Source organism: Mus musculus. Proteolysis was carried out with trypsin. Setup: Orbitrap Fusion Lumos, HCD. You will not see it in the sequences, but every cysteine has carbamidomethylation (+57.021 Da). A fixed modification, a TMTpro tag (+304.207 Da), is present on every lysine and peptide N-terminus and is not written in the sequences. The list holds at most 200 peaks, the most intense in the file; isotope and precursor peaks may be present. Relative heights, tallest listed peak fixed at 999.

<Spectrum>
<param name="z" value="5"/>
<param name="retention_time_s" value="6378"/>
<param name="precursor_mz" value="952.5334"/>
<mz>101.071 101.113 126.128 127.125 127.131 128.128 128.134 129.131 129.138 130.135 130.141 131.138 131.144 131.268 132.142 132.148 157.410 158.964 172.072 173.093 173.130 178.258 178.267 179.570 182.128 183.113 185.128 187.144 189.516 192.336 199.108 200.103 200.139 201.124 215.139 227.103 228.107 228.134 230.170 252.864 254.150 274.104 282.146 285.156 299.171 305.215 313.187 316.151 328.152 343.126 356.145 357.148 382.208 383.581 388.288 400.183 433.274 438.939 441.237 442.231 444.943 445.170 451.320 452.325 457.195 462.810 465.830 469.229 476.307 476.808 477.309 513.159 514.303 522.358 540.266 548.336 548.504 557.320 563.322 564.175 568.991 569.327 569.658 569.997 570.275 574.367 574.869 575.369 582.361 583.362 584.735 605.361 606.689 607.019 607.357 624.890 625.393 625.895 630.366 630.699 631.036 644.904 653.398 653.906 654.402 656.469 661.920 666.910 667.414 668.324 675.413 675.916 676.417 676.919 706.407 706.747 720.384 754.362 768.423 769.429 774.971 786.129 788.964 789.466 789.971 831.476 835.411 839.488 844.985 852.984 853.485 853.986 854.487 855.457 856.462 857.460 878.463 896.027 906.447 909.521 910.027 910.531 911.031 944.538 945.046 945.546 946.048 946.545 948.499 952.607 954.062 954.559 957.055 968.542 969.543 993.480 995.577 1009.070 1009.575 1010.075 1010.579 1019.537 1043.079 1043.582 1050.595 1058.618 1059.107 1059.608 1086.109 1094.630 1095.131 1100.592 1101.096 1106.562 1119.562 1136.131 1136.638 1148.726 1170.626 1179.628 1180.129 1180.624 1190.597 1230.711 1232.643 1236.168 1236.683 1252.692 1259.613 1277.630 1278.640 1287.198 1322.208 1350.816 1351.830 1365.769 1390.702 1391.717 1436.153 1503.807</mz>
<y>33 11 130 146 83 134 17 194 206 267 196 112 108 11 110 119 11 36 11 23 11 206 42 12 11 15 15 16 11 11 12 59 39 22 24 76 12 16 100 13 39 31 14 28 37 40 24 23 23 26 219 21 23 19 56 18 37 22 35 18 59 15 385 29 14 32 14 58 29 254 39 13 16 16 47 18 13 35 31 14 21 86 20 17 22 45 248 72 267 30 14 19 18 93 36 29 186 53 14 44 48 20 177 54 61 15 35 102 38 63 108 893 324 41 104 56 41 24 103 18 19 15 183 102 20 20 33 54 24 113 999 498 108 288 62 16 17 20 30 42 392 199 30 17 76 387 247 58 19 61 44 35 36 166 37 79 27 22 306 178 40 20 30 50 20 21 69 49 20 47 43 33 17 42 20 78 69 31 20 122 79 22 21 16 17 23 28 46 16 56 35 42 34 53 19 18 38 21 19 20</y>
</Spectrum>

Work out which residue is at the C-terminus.
It is lysine (K).

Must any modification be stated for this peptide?
No, nothing to report.

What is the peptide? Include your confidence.
QSKPVTTPEEIAQVATISANGDKDIGNIISDAMK
Estimated confidence: 99%

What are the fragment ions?
101.071 -> immonium Q | 126.128 -> reporter | 127.125 -> reporter | 127.131 -> reporter | 128.128 -> reporter | 128.134 -> reporter | 129.131 -> reporter | 129.138 -> reporter | 130.135 -> reporter | 130.141 -> reporter | 131.138 -> reporter | 131.144 -> reporter | 132.142 -> reporter | 132.148 -> reporter | 172.072 -> int. NG | 173.093 -> int. AT | 173.130 -> int. VT-CO | 183.113 -> int. VT-H2O | 185.128 -> int. IA | 187.144 -> int. TI-CO | 199.108 -> int. TP | 200.103 -> int. AQ | 200.139 -> int. QV-CO | 201.124 -> int. VT | 215.139 -> int. TI | 227.103 -> int. PE | 228.107 -> int. PE isotope | 228.134 -> int. QV | 274.104 -> int. SDA | 285.156 -> int. IGN | 299.171 -> int. AQV | 305.215 -> tag ion | 313.187 -> int. IAQ | 316.151 -> int. ISD | 328.152 -> int. TPE | 356.145 -> int. PEE | 357.148 -> int. PEE isotope | 400.183 -> int. DIGN | 433.274 -> b1 | 442.231 -> int. EIAQ | 451.320 -> y1 | 452.325 -> y1 isotope | 457.195 -> int. TPEE | 469.229 -> int. PEEI | 476.808 -> b3^2+ | 477.309 -> b3^2+ isotope | 540.266 -> int. PEEIA | 548.336 -> int. DK | 574.869 -> b5^2+ | 575.369 -> b5^2+ isotope | 582.361 -> y2 | 583.362 -> y2 isotope | 605.361 -> int. GDK | 625.393 -> b6^2+ | 625.895 -> b6^2+ isotope | 653.398 -> y3 | 654.402 -> y3 isotope | 666.910 -> b7-H2O^2+ | 667.414 -> b7-H2O^2+ isotope | 668.324 -> int. PEEIAQ | 675.916 -> b7^2+ | 676.417 -> b7^2+ isotope | 676.919 -> b7^2+ 2nd isotope | 720.384 -> int. GDKD | 768.423 -> y4 | 769.429 -> y4 isotope | 788.964 -> b9^2+ | 789.466 -> b9^2+ isotope | 789.971 -> b9^2+ 2nd isotope | 853.485 -> b10^2+ | 853.986 -> b10^2+ isotope | 854.487 -> b10^2+ 2nd isotope | 855.457 -> y5 | 856.462 -> y5 isotope | 857.460 -> y5 2nd isotope | 910.027 -> b11^2+ | 910.531 -> b11^2+ isotope | 911.031 -> b11^2+ 2nd isotope | 945.546 -> b12^2+ | 946.048 -> b12^2+ isotope | 946.545 -> b12^2+ 2nd isotope | 957.055 -> y12^2+ | 968.542 -> y6 | 969.543 -> y6 isotope | 1009.575 -> b13^2+ | 1010.075 -> b13^2+ isotope | 1010.579 -> b13^2+ 2nd isotope | 1043.079 -> y14^2+ | 1043.582 -> y14^2+ isotope | 1050.595 -> b14-NH3^2+ | 1059.107 -> b14^2+ | 1059.608 -> b14^2+ isotope | 1086.109 -> b15-NH3^2+ | 1094.630 -> b15^2+ | 1095.131 -> b15^2+ isotope | 1148.726 -> b5 | 1170.626 -> y28^3+ | 1252.692 -> y9 | 1350.816 -> b7 | 1351.830 -> b7 isotope | 1365.769 -> y10